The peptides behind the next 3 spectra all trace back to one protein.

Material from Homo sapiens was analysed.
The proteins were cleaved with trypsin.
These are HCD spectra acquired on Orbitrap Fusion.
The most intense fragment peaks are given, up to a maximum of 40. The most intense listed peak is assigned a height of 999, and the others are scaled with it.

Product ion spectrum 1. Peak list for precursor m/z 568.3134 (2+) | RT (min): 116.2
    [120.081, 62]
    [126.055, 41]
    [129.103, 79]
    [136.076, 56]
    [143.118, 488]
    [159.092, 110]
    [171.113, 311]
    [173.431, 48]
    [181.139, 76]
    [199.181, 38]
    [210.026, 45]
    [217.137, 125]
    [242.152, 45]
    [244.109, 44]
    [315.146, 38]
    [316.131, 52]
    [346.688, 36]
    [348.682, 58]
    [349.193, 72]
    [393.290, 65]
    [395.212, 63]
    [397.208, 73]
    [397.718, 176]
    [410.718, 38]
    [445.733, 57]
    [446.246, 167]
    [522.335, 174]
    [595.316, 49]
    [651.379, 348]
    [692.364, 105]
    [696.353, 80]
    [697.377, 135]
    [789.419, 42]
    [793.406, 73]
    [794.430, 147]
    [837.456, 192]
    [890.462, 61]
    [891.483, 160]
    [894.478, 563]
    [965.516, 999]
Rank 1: AVAGWEEVLR(+6.02)
How sure: 99%
Other contenders: none
Fragment ions:
a2: 143.118
imm. W: 159.092
b2: 171.113
y1: 181.139
b3: 242.152
internal GW: 244.109
internal AGW: 315.146
internal WE: 316.131
y3: 393.290
y6-NH3++: 410.718
y4: 522.335
y5: 651.379
y6: 837.456
y7: 894.478
y8: 965.516

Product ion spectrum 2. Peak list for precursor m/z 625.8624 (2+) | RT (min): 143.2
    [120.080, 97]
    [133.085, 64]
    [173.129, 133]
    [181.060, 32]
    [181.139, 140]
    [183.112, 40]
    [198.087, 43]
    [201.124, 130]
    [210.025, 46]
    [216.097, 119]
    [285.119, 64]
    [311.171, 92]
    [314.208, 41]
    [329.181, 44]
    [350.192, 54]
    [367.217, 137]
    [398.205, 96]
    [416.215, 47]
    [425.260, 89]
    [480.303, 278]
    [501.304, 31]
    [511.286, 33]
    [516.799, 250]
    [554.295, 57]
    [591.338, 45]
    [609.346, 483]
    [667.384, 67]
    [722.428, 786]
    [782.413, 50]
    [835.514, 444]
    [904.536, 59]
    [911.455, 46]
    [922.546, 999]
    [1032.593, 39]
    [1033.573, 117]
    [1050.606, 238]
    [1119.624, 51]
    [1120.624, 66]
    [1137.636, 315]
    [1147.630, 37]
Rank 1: LSQSLLELWR(+6.02)
How sure: 99%
Other contenders: none
Fragment ions:
a2: 173.129
y1: 181.139
b2-H2O: 183.112
internal SQ-H2O: 198.087
b2: 201.124
internal SQ: 216.097
b3-H2O: 311.171
internal SLL: 314.208
b3: 329.181
y2-NH3: 350.192
y2: 367.217
b4-H2O: 398.205
b4: 416.215
y3: 480.303
b5-H2O: 511.286
y8-H2O++: 516.799
y4-H2O: 591.338
y4: 609.346
y5: 722.428
y6: 835.514
y7-H2O: 904.536
y7: 922.546
y8-H2O: 1032.593
y8-NH3: 1033.573
y8: 1050.606
y9-H2O: 1119.624
y9-H2O iso1: 1120.624
y9: 1137.636

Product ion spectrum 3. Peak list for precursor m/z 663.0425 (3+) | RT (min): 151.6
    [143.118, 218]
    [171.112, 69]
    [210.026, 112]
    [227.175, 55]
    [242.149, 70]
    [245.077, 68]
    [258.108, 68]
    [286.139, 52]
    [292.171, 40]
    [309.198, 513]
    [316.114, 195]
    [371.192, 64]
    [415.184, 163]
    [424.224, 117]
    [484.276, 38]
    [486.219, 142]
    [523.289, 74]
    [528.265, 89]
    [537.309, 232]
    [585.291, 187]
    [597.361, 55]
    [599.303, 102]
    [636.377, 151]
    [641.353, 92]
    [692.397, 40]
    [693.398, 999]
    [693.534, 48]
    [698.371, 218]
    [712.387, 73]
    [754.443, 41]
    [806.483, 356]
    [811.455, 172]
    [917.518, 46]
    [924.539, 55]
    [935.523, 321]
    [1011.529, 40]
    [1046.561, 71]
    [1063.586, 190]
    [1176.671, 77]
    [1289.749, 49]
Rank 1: AVDEAVILLQEIGVLDQR(+6.02)
How sure: 99%
Other contenders: none
Fragment ions:
a2: 143.118
b2: 171.112
internal IL: 227.175
internal LQ: 242.149
internal DE: 245.077
internal QE: 258.108
b3: 286.139
y2-NH3: 292.171
y2: 309.198
internal DEA: 316.114
internal LQE: 371.192
b4: 415.184
y3: 424.224
internal LLQE: 484.276
b5: 486.219
y9-H2O++: 523.289
y4: 537.309
b6: 585.291
y5: 636.377
y6: 693.398
b7: 698.371
y7: 806.483
b8: 811.455
y8-H2O: 917.518
b9: 924.539
y8: 935.523
y9-NH3: 1046.561
y9: 1063.586
y10: 1176.671
y11: 1289.749

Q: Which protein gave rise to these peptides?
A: ATP-dependent RNA helicase DHX30 (DHX30, Q7L2E3).

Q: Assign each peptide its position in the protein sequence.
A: LSQSLLELWR (413-422), AVDEAVILLQEIGVLDQR (847-864), AVAGWEEVLR (942-951).

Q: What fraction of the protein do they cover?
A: Covered residues: 38/1194 (3%).